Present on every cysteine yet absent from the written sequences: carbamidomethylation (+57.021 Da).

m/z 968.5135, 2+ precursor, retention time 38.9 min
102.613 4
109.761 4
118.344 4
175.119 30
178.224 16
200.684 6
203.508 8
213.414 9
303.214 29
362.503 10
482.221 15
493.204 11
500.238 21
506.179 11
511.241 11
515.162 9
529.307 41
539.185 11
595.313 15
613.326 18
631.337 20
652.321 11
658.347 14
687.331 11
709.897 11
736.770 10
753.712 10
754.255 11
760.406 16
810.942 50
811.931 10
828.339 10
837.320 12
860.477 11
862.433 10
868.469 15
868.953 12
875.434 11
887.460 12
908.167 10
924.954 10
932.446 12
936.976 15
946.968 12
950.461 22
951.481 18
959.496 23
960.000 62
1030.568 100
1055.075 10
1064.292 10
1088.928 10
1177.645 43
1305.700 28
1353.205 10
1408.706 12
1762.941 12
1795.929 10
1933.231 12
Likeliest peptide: SLDTTLQFPFKEPEKR
Probability: 99%
Alternative assignments: none in contention
Modifications: none | Theoretical neutral mass: 1935.0102 Da | Error: +1.2 ppm | Cleavages seen: 11 of 15 | Order not shown by the fragments: S1-L2, P9-K11, P13-E14
Peaks accounted for: y1 (175.119); y2 (303.214); y4 (529.307); y5 (658.347); y8 (1030.568); y9 (1177.645); y10 (1305.700); y11^2 (709.897); y12^2 (760.406); y13^2 (810.942); y14^2 (868.469); b6 (631.337); b5-H2O (500.238); b6-H2O (613.326); prec-H2O^2 (959.496); prec-NH3^2 (960.000)

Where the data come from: Experimental condition: run type: standard. Dissociation method: HCD. These are synthetic peptides, not a digest.